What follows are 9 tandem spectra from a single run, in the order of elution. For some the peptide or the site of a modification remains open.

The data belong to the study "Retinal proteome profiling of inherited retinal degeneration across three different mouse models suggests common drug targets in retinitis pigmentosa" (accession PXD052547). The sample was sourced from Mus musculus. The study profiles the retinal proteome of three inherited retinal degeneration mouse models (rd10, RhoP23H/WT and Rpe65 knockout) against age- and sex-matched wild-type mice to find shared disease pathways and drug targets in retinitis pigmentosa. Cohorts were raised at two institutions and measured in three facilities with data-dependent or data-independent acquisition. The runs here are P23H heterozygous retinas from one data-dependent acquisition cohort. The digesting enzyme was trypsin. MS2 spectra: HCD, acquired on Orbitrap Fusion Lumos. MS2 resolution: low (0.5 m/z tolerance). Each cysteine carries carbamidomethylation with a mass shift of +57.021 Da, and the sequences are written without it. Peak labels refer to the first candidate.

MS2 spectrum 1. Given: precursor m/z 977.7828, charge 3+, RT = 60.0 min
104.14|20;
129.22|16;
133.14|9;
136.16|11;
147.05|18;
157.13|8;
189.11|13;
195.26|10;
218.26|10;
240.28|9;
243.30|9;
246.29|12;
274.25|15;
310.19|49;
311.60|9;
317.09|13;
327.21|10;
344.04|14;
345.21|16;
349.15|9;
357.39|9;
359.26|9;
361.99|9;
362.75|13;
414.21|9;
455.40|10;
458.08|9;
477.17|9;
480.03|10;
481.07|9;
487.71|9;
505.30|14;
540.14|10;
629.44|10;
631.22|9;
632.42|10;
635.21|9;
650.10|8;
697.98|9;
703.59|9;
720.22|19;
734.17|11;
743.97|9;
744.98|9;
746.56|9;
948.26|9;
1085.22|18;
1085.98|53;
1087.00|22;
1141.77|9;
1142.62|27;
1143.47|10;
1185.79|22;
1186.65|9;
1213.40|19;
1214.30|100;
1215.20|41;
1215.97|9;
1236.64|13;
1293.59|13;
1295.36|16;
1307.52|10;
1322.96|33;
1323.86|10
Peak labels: 147.05 y1 +K | 310.19 y2 +Y | 1236.64 y11 | 1307.52 y12 +A | 1085.22 y19 2+ | 1141.77 y20 2+ +I | 1293.59 y23 2+ +CGS | 157.13 b2 +VG | 345.21 b4 +MG | 505.30 b5 +C | 327.21 b4-H2O | 631.22 b7-H2O | 477.17 a5 | 104.14 imm. M | 136.16 imm. Y
Interpretation: VGMGCGSICITQEVMACGRPQGTAVYK via the M+1 peak
Conf.: 70%
Other contenders: VGMGCGSICITQ[+0.9840]EVMACGRPQGTAVYK, 10%

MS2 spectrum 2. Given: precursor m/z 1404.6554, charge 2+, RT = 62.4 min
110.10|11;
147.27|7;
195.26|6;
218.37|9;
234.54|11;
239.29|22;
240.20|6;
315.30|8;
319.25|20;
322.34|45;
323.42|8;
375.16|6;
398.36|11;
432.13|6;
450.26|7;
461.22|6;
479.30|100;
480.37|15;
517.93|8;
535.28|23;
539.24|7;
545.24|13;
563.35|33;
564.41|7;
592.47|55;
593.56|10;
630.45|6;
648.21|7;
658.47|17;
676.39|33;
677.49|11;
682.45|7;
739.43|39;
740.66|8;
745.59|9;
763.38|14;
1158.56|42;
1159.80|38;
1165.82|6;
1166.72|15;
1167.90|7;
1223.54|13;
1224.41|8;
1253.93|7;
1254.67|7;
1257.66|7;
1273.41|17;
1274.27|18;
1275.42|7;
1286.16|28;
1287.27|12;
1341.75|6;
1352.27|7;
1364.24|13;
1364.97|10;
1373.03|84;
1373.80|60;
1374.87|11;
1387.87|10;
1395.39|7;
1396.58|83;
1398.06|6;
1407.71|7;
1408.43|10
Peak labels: 147.27 y1 +K | 218.37 y2 +A | 319.25 y3 +T | 479.30 y4 +C | 592.47 y5 +I | 739.43 y6 +F | 1158.56 y10 | 1273.41 y11 +N[+0.9840] | 239.29 b2 +HT | 450.26 b5 +GPG | 563.35 b6 +I | 676.39 b7 +L | 763.38 b8 +S | 1166.72 b12 | 1223.54 b13 +G | 461.22 y4-H2O | 375.16 b4-H2O | 432.13 b5-H2O | 545.24 b6-H2O | 658.47 b7-H2O | 745.59 b8-H2O | 535.28 a6 | 1396.58 p-NH3 2+ | 480.37 y4 iso1 | 564.41 b6 iso1 | 593.56 y5 iso1 | 677.49 b7 iso1 | 1167.90 b12 iso1 | 1224.41 b13 iso1
Interpretation: HTGPGILSM[+15.9949]ANAGPNTN[+0.9840]GSQFFICTAK
Conf.: 90%
Other contenders: HTGPGILSM[+15.9949]ANAGPN[+0.9840]TNGSQFFICTAK, 5%
Positional isomers that this scan does not fully resolve.
PTMs: oxidation on M9 and deamidation on N17 | Theoretical neutral mass: 2807.3007 Da | Precursor error: -1.6 ppm

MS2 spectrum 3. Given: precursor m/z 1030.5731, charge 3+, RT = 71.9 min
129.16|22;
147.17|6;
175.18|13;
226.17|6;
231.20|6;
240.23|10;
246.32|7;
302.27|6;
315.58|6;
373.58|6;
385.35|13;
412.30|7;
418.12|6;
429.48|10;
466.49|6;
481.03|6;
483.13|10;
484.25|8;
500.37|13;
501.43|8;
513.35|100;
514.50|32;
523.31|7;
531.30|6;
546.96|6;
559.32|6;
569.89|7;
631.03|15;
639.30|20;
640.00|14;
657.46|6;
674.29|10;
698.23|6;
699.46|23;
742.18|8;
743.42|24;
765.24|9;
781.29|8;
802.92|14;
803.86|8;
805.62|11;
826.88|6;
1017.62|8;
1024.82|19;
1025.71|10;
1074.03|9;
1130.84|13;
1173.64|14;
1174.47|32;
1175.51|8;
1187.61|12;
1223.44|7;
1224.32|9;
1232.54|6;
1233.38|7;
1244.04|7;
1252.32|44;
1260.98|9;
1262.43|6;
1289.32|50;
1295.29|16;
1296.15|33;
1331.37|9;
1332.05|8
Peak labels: 175.18 y1 +R | 385.35 y3 +PL | 513.35 y4 +K | 802.92 y14 2+ | 1074.03 y19 2+ | 1173.64 y21 2+ +SL | 1223.44 y22 2+ +V | 1295.29 y24 2+ +SG | 500.37 b5 | 743.42 b8 +SGV | 240.23 b2-H2O | 412.30 b4-NH3 | 559.32 a6 | 514.50 y4 iso1
Interpretation: KEGNASGVSLLEALDTILPPTRPTDKPLR via the M+1 peak
Conf.: 85%
PTMs: none | Theoretical neutral mass: 3087.6928 Da

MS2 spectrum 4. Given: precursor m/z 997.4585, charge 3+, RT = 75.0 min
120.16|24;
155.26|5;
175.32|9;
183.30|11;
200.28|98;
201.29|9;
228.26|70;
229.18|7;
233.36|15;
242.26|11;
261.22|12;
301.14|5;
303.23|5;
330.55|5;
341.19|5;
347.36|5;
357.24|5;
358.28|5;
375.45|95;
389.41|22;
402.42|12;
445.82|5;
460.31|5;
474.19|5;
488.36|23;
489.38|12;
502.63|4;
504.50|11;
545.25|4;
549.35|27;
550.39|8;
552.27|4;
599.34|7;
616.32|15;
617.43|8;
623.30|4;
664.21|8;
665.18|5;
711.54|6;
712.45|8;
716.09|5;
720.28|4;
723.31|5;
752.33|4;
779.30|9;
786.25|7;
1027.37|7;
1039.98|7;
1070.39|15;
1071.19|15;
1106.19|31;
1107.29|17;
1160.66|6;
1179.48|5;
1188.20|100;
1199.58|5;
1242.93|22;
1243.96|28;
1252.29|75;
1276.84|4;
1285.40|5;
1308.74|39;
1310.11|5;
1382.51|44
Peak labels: -
Interpretation: unknown

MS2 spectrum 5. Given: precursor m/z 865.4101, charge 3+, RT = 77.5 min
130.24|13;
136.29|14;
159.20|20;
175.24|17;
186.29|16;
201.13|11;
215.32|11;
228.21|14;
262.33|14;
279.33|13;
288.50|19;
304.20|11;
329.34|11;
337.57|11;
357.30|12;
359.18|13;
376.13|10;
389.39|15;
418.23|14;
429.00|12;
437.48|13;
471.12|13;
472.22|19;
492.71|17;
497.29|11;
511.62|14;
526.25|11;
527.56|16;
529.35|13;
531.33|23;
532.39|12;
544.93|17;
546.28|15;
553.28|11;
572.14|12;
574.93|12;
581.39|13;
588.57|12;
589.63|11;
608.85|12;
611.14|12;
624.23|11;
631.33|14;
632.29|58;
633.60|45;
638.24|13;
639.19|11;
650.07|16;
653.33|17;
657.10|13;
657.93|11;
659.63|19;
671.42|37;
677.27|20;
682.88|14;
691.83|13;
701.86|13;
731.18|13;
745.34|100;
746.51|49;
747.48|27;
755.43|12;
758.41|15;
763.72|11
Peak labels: 175.24 y1 +R | 531.33 y4 +NEL | 632.29 y5 +T | 745.34 y6 +L | 228.21 b2 +LN | 357.30 b3 +E | 472.22 b4 +D | 631.33 b12 2+ | 746.51 y6 iso1
Interpretation: LNEDMACSVAGITSDANVLTNELR via the M+1 peak
Conf.: 30%
Other contenders: LNEDMACSVAGITSDAN[+0.9840]VLTNELR, 10%

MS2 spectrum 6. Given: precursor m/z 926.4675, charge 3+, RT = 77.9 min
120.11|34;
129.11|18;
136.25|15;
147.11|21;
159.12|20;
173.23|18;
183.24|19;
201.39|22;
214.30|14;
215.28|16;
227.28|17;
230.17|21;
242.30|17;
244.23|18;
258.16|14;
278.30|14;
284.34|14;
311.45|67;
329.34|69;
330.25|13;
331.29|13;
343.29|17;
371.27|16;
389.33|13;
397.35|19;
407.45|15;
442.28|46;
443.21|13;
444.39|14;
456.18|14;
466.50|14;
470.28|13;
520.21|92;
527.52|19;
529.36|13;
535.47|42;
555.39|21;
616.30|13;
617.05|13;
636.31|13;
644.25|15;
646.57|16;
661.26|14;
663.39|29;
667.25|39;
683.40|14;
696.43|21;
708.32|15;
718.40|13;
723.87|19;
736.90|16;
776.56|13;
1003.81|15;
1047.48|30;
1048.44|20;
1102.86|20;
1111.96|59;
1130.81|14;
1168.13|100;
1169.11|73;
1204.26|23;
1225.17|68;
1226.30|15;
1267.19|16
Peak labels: 147.11 y1 +K | 278.30 y2 +M | 535.47 y4 +EQ | 663.39 y5 +Q | 776.56 y6 +I | 646.57 y10 2+ | 1047.48 y17 2+ | 1111.96 y18 2+ +Q[+0.9840] | 1225.17 y20 2+ +IL | 201.39 b2 +VT | 329.34 b3 +Q | 442.28 b4 +I | 555.39 b5 +L | 129.11 y1-H2O | 183.24 b2-H2O | 173.23 a2 | 120.11 imm. F | 443.21 b4 iso1
Interpretation: VTQILQ[+0.9840]SPAFREDLECLIQEQMK
Conf.: 60%
Other contenders: VTQILQSPAFREDLECLIQEQMK via the M+1 peak, 35%

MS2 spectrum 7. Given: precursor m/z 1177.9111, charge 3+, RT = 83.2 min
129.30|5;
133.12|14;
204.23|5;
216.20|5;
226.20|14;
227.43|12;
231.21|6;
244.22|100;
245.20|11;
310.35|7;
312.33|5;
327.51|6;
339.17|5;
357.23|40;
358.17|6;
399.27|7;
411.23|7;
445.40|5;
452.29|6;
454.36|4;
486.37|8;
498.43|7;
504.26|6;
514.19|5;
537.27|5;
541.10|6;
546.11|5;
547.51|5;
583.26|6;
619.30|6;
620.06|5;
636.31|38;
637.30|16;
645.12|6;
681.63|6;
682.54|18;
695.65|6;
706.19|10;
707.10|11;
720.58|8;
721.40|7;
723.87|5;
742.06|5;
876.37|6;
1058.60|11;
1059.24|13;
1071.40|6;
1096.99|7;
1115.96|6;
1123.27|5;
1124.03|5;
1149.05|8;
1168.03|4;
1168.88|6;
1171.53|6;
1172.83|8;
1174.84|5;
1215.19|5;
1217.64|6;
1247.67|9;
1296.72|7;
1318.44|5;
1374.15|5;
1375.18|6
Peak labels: 310.35 y2 +YK | 411.23 y3 +T | 636.31 y5 +PQ | 1217.64 y10 | 1296.72 y22 2+ | 1059.24 y28 3+ | 244.22 b2 +DQ | 357.23 b3 +I | 454.36 b4 +P | 706.19 b13 2+ | 226.20 b2-H2O | 339.17 b3-H2O | 216.20 a2 | 358.17 b3 iso1 | 637.30 y5 iso1
Interpretation: DQIPSPGLMVFPKPQTALEYTFSMSEPQTYK via the M+1 peak
Conf.: 80%
Other contenders: DQIPSPGLMVFPKPQ[+0.9840]TALEYTFSMSEPQTYK, 5%

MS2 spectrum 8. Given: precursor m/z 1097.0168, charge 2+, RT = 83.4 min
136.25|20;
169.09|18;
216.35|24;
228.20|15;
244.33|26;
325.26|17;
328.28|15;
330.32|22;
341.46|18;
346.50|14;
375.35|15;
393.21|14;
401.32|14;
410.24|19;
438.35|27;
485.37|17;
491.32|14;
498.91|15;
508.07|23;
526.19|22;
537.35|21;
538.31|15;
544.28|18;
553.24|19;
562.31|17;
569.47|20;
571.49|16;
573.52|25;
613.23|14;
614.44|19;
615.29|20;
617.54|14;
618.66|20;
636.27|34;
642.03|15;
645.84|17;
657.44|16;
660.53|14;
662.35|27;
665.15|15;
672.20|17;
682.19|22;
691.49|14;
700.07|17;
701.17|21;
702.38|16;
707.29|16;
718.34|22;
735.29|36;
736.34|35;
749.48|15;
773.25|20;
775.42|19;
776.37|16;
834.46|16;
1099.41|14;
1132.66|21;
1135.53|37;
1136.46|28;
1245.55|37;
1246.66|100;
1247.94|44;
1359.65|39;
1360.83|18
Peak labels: 615.29 y4 | 773.25 y6 +AS | 1246.66 y11 | 1359.65 y12 +I | 393.21 b4 | 508.07 b5 +D | 636.27 b6 +Q | 735.29 b7 +V | 834.46 b8 +V | 1135.53 b11 +IGM | 718.34 b7-NH3 | 707.29 a7 | 1136.46 b11 iso1 | 1360.83 y12 iso1
Interpretation: AGYTDQVVIGMDVAASEFYR[+0.9840]
Conf.: 25%
Other contenders: AGYTDQVVIGMDVAASEFYR via the M+1 peak, 15%
Deamidation and a 13C precursor both add about 1 Da.

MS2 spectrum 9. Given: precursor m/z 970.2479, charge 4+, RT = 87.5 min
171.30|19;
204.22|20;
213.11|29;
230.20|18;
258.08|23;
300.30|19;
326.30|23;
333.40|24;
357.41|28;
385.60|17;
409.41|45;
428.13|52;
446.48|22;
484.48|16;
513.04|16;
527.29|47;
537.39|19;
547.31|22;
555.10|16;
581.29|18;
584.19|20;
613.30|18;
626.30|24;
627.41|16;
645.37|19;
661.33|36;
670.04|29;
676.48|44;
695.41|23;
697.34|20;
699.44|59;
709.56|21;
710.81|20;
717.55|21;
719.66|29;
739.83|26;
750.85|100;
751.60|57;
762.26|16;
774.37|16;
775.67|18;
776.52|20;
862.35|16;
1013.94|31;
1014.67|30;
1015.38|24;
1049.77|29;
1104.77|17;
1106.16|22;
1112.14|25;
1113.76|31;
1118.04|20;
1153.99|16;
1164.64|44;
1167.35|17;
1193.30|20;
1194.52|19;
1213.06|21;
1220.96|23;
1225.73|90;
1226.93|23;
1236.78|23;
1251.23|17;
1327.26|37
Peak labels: 204.22 y2 +GK | 333.40 y3 +E | 446.48 y4 +L | 547.31 y5 +T | 661.33 y6 +N | 774.37 y7 +L | 1013.94 y18 2+ | 676.48 y18 3+ | 1049.77 y19 2+ +A | 1113.76 y20 2+ +Q | 1220.96 y22 2+ +LT | 171.30 b2 +VA | 300.30 b3 +E | 428.13 b4 +Q | 527.29 b5 +V | 584.19 b6 +G | 697.34 b7 +I | 1225.73 b12 | 613.30 b12 2+ | 719.66 b14 2+ +PD | 1118.04 b22 2+
Interpretation: VAEQVGIDKGDIPDLTQAPSSLMETLEQHLNTLEGK via the M+1 peak
Conf.: 65%
Other contenders: VAEQVGIDKGDIPDLTQ[+0.9840]APSSLMETLEQHLNTLEGK, 10%; VAEQVGIDKGDIPDLTQAPSSLMETLEQ[+0.9840]HLNTLEGK, 10%